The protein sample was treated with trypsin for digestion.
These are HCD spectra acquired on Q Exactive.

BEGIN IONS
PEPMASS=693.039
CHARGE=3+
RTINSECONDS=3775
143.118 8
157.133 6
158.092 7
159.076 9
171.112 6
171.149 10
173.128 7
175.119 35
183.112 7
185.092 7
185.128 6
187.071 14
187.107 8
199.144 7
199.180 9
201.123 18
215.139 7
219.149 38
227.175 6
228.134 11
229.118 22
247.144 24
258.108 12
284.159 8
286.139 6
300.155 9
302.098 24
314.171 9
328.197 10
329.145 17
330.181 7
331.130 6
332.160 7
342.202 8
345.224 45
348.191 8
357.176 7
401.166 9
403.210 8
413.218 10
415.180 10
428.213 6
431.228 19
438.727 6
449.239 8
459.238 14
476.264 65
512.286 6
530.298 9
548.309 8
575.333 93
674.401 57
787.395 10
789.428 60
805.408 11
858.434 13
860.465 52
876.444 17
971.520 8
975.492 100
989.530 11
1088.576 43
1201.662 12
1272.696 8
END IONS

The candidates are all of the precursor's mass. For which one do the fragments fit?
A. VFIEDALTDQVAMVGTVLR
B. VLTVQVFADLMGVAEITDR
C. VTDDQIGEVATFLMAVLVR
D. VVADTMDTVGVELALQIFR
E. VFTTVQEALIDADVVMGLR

E.

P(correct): 0.99
Peak labels: 175.119 is y1+, 345.224 is y3+, 476.264 is y4+, 575.333 is y5+, 674.401 is y6+, 789.428 is y7+, 860.465 is y8+, 975.492 is y9+, 1088.576 is y10+, 1201.662 is y11+, 1272.696 is y12+, 247.144 is b2+, 348.191 is b3+, 449.239 is b4+, 548.309 is b5+, 805.408 is b7+, 876.444 is b8+, 989.530 is b9+, 158.092 is y1-NH3+, 328.197 is y3-NH3+, 459.238 is y4-NH3+, 330.181 is b3-H2O+, 431.228 is b4-H2O+, 530.298 is b5-H2O+, 787.395 is b7-H2O+, 858.434 is b8-H2O+, 971.520 is b9-H2O+, 219.149 is a2+, 143.118 is GL-CO internal, 157.133 is AL-CO internal, 159.076 is DA-CO internal, 171.112 is GL internal, 171.149 is VV-CO internal, 173.128 is TV-CO internal, 183.112 is TV-H2O internal, 185.128 is AL internal, 187.071 is DA internal, 199.144 is VV internal, 199.180 is LI-CO internal, 201.123 is TV internal, 227.175 is LI internal, 228.134 is VQ internal, 229.118 is ID internal, 258.108 is QE internal, 286.139 is ADV internal, 300.155 is IDA internal, 302.098 is DAD internal, 314.171 is EAL internal, 329.145 is QEA internal, 342.202 is LID internal, 357.176 is VQE internal, 401.166 is DADV internal, 415.180 is IDAD internal, 428.213 is VQEA internal